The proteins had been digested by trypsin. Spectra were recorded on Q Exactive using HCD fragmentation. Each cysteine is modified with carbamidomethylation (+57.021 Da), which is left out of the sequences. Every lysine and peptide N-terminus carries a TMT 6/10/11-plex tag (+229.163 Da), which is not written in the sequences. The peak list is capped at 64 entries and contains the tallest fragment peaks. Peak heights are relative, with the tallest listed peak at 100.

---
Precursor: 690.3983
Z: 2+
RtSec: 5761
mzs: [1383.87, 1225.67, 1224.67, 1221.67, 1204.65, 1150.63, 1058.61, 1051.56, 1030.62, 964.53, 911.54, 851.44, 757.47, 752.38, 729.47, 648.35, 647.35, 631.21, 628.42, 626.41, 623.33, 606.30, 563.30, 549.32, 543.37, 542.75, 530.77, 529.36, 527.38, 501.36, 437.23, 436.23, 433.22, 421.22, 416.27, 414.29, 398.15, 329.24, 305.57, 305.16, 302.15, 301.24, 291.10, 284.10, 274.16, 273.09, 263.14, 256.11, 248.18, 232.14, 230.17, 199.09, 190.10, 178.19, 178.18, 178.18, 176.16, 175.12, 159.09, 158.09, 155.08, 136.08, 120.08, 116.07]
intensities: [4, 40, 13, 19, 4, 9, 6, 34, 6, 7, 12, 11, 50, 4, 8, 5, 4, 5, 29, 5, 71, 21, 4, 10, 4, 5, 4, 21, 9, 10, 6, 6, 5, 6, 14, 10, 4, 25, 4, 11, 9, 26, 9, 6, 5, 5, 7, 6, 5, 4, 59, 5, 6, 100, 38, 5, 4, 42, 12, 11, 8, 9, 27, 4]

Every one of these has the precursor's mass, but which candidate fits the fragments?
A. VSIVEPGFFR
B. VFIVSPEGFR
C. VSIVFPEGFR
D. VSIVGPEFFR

Result: A, VSIVEPGFFR.

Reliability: 99%
Annotation: 120.08 = immonium F | 155.08 = internal PG | 158.09 = y1-NH3 | 175.12 = y1 | 230.17 = intact tag | 301.24 = a1 | 302.15 = internal PGF | 305.16 = y2-NH3 | 329.24 = b1 | 416.27 = b2 | 501.36 = a3 | 529.36 = b3 | 606.30 = y5-NH3 | 623.33 = y5 | 628.42 = b4 | 729.47 = a5 | 752.38 = y6 | 757.47 = b5 | 851.44 = y7 | 911.54 = b7 | 964.53 = y8 | 1030.62 = a8 | 1051.56 = y9 | 1058.61 = b8